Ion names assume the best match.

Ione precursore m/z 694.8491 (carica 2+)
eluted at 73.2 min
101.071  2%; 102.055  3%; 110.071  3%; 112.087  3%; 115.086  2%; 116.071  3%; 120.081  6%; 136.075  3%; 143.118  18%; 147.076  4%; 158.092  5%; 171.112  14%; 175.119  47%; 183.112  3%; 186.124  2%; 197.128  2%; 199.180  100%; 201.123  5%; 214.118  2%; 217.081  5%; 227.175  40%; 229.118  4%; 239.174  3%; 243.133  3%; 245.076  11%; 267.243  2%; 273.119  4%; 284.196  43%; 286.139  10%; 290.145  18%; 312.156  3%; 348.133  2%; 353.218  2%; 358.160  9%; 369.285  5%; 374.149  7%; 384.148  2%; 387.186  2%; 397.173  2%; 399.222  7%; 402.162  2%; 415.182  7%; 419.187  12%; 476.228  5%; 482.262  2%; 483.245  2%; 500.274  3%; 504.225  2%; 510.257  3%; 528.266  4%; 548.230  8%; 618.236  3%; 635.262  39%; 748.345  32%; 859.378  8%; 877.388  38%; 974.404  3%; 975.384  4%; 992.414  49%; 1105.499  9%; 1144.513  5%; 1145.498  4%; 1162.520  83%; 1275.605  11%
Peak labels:
- 175.12: y1 +R
- 290.15: y2 +D
- 419.19: y3 +E
- 548.23: y4 +E
- 635.26: y5 +S
- 748.35: y6 +L
- 877.39: y7 +E
- 992.41: y8 +D
- 1105.50: y9 +L
- 1162.52: y10 +G
- 1275.61: y11 +L
- 227.18: b2 +IL
- 284.20: b3 +G
- 158.09: y1-NH3
- 273.12: y2-NH3
- 402.16: y3-NH3
- 618.24: y5-NH3
- 859.38: y7-H2O
- 974.40: y8-H2O
- 975.38: y8-NH3
- 1144.51: y10-H2O
- 1145.50: y10-NH3
- 199.18: a2
- 143.12: int LG-CO
- 171.11: int LG
- 183.11: int LS-H2O
- 201.12: int LS
- 217.08: int SE
- 229.12: int LD
- 243.13: int EL
- 245.08: int DE
- 286.14: int GLD
- 358.16: int LDE
- 399.22: int LGLD
- 415.18: int GLDE
- 102.06: immonium E
- 112.09: immonium R-NH3
Proposed sequence: ILGLDELSEEDR
Certainty: 0.99
Theoretical neutral mass: 1387.6831 Da
Precursor error: +0.4 ppm
Share of listed intensity explained: 89%
Bonds covered: 11 of 11
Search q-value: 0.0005
Measured neutral mass: 1387.684 Da
Termini: one end was not made by the enzyme
Order taken from the database: none

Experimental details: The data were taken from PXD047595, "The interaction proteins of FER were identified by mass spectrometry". Origin (species): Arabidopsis thaliana. Experimental condition: genotype: FER-GFP transgenic; treatment: FER-GFP pull-down. The digestion used trypsin. MS/MS on Q Exactive Plus, fragmentation by HCD.